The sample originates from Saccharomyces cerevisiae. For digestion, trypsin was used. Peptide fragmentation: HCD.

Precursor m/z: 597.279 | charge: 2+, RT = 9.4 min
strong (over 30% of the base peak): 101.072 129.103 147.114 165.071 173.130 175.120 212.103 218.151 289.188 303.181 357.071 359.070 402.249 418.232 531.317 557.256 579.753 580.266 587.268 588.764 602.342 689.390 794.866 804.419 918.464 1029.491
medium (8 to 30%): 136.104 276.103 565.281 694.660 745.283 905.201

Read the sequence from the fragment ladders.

Precursor neutral mass is 1192.543 Da (m/z 597.279, charge state 2+).

y-ion series, C-terminus onward, starting at 19.018 (water plus a proton):
y1 147.114: +128.096 = K
y2 218.151: +71.037 = A
y3 289.188: +71.037 = A
y4 418.232: +129.044 = E
y5 531.317: +113.085 = L/I
y7 689.390: +158.073 = possibly A + S, or G + T
y8 804.419: +115.029 = D
y9 918.464: +114.045 = N
Going from the last y ion to the whole peptide (MH+): 275.09 = possibly M(+15.99) + Q

Result: {275.09}ND{158.073}LEAAK, incomplete where a mass is shown. L is written for L/I.

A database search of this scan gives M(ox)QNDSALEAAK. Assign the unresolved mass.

275.09: M(ox)Q, 275.094 by calculation
158.073: SA, 158.069 by calculation
Its calculated mass is 1192.539 Da, and the precursor gives 1192.543.

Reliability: very strong, 99%
Fragment assignments: immonium Q 101.072 | y1-18 129.103 | y1 147.114 | b2-64 212.103 | y2 218.151 | b2 276.103 | y3 289.188 | y4 418.232 | y5 531.317 | parent-64^2+ 565.281 | parent-17^2+ 588.764 | y7 689.390 | y8 804.419 | y9 918.464 | y10-17 1029.491